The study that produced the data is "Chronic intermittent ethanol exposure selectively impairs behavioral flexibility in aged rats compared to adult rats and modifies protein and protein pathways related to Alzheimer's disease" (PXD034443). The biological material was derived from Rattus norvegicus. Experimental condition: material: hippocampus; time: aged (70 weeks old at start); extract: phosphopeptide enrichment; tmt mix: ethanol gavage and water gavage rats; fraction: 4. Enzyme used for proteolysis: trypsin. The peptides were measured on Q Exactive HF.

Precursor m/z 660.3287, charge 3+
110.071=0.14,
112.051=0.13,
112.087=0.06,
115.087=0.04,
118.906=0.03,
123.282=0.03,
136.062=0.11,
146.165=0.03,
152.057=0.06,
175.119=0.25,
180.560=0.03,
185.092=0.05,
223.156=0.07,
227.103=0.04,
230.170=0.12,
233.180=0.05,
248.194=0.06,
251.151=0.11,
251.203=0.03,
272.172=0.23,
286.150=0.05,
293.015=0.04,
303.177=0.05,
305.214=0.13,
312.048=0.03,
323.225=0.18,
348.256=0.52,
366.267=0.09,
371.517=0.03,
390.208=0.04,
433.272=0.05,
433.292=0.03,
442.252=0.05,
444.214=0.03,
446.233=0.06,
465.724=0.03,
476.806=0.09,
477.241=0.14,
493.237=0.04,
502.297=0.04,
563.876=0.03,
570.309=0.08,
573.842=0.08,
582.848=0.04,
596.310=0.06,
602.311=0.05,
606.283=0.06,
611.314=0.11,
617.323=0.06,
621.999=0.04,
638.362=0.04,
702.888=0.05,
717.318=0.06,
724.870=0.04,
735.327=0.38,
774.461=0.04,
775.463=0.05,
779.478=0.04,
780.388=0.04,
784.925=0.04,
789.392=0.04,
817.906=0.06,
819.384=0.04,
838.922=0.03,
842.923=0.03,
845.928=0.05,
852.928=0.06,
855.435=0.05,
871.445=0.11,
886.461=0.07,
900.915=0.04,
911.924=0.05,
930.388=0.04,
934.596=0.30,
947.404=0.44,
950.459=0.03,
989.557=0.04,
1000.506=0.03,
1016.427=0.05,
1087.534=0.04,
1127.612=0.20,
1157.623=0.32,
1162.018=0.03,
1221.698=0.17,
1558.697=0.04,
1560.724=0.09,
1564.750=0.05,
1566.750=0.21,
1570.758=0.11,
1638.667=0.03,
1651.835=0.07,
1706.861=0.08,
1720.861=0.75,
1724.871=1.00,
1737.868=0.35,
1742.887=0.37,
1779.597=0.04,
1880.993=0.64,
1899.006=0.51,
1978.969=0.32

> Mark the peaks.
immonium R-NH3 112.087, y1 175.119, y2-NH3 286.150, y2 303.177, tag ion 305.214, y3 390.208, b1 433.272, b2 2+ 433.292, y4 477.241, b5-H3PO4 2+ 573.842, y5 606.283, b6-H3PO4 2+ 638.362, b7-H3PO4 2+ 702.888, y6-H2O 717.318, y10-H3PO4 2+ 724.870, y6 735.327, b3-H3PO4 934.596, y8 947.404, y9-H3PO4 1016.427, precursor 1978.969

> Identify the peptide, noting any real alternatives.
1. (tmtpro)-QK(tmtpro)S(ph)PDEESSQR (prob. 99%)

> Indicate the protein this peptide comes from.
Phosphofurin acidic cluster sorting protein 2 (Pacs2, A0A8I6A754), residues 631 to 641.

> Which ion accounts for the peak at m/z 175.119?
The identity of the m/z 175.119 peak is y1: the last residue (R), charge 1+.